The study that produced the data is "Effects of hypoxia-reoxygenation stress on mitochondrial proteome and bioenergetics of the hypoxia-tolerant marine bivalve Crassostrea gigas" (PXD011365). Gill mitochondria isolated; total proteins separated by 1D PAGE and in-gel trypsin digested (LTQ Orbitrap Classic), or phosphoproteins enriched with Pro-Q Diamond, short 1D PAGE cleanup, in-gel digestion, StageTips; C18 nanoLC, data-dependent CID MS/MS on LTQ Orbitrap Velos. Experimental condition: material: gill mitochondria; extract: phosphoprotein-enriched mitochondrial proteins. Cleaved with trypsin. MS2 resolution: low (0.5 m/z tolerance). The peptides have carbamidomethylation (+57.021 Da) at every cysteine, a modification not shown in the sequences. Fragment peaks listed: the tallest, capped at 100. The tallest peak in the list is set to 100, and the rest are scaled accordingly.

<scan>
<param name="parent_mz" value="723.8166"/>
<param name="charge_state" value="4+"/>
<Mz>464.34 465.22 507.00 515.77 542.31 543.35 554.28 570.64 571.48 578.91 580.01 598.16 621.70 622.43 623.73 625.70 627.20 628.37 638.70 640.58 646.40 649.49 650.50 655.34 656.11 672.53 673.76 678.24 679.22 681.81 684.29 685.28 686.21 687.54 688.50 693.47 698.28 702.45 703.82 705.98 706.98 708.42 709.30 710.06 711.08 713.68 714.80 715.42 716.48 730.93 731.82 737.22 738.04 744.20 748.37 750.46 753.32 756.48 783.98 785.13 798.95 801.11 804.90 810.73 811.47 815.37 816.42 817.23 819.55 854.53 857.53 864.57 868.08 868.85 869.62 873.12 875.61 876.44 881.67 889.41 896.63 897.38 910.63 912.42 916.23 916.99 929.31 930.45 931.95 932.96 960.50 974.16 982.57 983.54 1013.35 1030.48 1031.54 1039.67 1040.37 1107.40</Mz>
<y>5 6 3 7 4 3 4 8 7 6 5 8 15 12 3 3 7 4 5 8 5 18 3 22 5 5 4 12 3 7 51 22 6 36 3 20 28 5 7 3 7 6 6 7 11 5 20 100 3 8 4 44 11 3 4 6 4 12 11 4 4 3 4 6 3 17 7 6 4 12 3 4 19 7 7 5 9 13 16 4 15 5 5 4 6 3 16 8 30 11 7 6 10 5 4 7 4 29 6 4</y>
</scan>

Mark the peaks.
y5: 627.20
y6: 684.29
y7: 815.37
y8: 929.31
y24(3+): 881.67
b6: 748.37
b8: 960.50
b9: 1107.40
b13(2+): 783.98
b15(2+): 868.08
b16(2+): 896.63
b17(2+): 931.95
b18(2+): 982.57
b19(2+): 1039.67
b19(3+): 693.47
b20(3+): 737.22
b16(3+) or b10(2+): 598.16
y6 13C: 685.28
y7 13C: 816.42
y8 13C: 930.45

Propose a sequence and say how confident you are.
YSPRDEPDFSKDEPAGATNMGYMGEK
Conf.: 99%

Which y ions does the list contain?
y5, y6, y7, y8 and y24.